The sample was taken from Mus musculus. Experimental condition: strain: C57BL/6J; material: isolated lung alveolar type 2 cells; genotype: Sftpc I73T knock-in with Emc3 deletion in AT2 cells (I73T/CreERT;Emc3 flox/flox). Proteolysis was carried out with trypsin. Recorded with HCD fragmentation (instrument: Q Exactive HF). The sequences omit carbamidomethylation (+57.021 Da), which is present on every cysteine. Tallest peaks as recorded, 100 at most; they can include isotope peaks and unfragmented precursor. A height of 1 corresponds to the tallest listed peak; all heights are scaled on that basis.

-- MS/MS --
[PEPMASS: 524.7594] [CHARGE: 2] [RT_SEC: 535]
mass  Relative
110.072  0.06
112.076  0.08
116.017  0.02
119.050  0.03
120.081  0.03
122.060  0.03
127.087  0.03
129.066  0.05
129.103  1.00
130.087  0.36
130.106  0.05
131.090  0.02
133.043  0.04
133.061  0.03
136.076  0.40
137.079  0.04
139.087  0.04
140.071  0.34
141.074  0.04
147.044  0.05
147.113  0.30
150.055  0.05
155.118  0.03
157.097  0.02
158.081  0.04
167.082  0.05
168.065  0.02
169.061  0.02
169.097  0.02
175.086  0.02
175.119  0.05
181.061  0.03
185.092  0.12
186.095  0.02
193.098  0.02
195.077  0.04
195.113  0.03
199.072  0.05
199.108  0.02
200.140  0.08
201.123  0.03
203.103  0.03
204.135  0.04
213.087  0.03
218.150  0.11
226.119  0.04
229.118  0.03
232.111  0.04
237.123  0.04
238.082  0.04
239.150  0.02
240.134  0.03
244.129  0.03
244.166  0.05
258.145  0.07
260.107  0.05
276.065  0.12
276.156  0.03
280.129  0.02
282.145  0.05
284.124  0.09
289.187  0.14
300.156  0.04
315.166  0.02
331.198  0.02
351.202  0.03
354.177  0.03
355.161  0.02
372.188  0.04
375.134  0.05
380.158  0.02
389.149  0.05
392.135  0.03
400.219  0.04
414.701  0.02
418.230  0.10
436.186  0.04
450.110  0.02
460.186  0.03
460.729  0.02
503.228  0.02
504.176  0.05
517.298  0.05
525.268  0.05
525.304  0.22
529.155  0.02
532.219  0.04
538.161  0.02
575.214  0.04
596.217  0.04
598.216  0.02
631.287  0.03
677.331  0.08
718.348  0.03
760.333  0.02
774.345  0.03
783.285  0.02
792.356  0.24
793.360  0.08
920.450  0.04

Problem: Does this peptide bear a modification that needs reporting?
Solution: Modifications to report: none.

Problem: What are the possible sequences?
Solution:
1) GAKDCVEAAK	99%

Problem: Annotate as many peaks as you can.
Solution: 129.07 [b2], 129.10 [y1-H2O], 130.09 [y1-NH3], 130.11 [y1-H2O M+1], 131.09 [y1-NH3 M+1], 133.04 [imm(C(cam))], 147.11 [y1], 200.14 [y2-H2O], 201.12 [y2-NH3], 218.15 [y2], 239.15 [b3-H2O], 240.13 [b3-NH3], 282.15 [internal-VEA-H2O], 289.19 [y3], 300.16 [internal-VEA], 315.17 [internal-AKD], 354.18 [b4-H2O], 355.16 [b4-NH3], 372.19 [b4], 375.13 [internal-DCV], 389.15 [internal-CVE], 400.22 [y4-H2O], 418.23 [y4], 460.19 [internal-CVEA], 460.73 [y8++], 503.23 [internal-KDCV], 504.18 [internal-DCVE], 517.30 [y5], 532.22 [b5], 631.29 [b6], 677.33 [y6], 760.33 [b7], 774.35 [y7-H2O], 792.36 [y7], 793.36 [y7 M+1], 920.45 [y8]